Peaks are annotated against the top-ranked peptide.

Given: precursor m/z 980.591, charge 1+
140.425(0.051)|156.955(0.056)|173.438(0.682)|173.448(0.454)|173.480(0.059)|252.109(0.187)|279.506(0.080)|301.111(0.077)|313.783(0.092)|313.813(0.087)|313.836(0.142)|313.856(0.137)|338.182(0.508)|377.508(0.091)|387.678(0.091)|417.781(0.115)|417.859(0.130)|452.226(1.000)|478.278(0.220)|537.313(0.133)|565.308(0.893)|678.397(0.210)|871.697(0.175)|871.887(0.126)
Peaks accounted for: b3 (338.182); b4 (452.226); b5 (565.308); b6 (678.397); a5 (537.313); internal HN (252.109); internal HNII (478.278)
Top candidate: TVHNIIVGK
Estimated probability: 95%
Alternatives: -
Formula: C44H77N13O12; Monoisotopic mass: 979.5815 Da; Intensity explained: 54%; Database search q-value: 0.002; Observed mass: 979.584 Da; Order not shown by the fragments: T1-H3, V7-K9

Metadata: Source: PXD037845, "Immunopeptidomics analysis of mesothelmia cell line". Species sampled: Homo sapiens. These peptides were analyzed without prior protease digestion. Tandem mass spectra were obtained on Orbitrap Fusion.